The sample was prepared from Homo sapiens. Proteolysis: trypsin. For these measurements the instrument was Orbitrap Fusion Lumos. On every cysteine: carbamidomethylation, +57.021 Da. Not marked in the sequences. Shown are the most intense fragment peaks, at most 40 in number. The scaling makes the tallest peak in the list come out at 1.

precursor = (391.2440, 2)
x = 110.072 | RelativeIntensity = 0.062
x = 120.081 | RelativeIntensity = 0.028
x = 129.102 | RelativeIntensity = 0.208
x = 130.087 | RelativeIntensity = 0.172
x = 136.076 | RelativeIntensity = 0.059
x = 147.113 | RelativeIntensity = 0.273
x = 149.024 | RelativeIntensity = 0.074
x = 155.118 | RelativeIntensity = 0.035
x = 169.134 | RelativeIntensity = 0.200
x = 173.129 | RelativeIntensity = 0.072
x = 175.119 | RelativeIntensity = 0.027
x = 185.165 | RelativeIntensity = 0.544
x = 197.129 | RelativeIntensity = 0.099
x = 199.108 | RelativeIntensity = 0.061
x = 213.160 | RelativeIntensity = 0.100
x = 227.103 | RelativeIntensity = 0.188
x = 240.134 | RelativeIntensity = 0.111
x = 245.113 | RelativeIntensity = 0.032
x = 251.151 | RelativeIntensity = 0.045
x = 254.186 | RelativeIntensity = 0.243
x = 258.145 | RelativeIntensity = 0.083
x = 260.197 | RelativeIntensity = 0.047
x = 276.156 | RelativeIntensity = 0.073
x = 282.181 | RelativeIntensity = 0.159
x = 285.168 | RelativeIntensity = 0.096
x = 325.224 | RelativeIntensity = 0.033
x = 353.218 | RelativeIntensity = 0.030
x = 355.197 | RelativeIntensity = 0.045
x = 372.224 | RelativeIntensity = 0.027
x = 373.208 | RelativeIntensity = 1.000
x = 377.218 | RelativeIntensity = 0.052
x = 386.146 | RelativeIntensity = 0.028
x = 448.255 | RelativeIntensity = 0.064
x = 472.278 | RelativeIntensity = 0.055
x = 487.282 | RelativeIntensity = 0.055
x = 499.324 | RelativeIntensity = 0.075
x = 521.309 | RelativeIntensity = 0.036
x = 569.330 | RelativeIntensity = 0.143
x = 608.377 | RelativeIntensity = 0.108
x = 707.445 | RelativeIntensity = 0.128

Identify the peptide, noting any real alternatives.
VLPPDLK (95%)

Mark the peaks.
185.165: a2
147.113: y1
129.102: y1-18
130.087: y1-17
569.330: y5
213.160: b2
285.168: y5^2
472.278: y4
260.197: y2

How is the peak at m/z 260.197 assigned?
The annotation at m/z 260.197 is y2, which stands for the last 2 residues (LK), charge 1+.